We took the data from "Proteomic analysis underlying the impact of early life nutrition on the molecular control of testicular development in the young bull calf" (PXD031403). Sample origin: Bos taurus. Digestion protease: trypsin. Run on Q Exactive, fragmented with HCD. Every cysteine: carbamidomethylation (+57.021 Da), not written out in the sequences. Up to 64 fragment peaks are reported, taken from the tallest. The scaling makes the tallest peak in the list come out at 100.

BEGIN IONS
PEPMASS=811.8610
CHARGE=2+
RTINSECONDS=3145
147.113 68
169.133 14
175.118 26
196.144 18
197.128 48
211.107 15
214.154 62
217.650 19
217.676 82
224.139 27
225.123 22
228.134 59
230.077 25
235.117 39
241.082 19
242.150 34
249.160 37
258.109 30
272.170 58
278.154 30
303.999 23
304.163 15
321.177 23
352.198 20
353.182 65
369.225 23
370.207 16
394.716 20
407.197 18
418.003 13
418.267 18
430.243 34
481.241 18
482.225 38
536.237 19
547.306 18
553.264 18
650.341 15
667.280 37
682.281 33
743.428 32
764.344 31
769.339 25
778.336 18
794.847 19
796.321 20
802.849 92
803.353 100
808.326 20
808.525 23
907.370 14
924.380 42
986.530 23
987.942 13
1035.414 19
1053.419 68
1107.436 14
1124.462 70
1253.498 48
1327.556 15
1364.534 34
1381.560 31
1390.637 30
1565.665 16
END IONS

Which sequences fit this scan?
1. QLQEAEQEMEEMK	highly likely, 90%

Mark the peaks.
parent-NH3++: 803.353
parent-H2O++: 802.849
y(9): 1124.462
y(1): 147.113
y(8): 1053.419
b(3)-NH3: 353.182
a(2): 214.154
y(10): 1253.498
y(7): 924.380
b(4)-NH3: 482.225
y(5): 667.280
y(11)-NH3: 1364.534
b(2): 242.150
y(11)-H2O++: 682.281
y(11): 1381.560
y(2): 278.154
int QE: 258.109
b(2)-H2O: 224.139
b(2)-NH3: 225.123
b(3)-H2O: 352.198
y(6): 796.321
y(8)-H2O: 1035.414
y(4): 536.237
y(3): 407.197
b(5)-NH3: 553.264
b(4)-H2O: 481.241
b(3): 370.207
b(11)-H2O: 1327.556
y(9)-NH3: 1107.436

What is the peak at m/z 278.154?
The signal at m/z 278.154 corresponds to y(2), namely the last 2 residues (MK), charge 1+.

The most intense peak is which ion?
m/z 803.353: parent-NH3++, the whole peptide after loss of ammonia.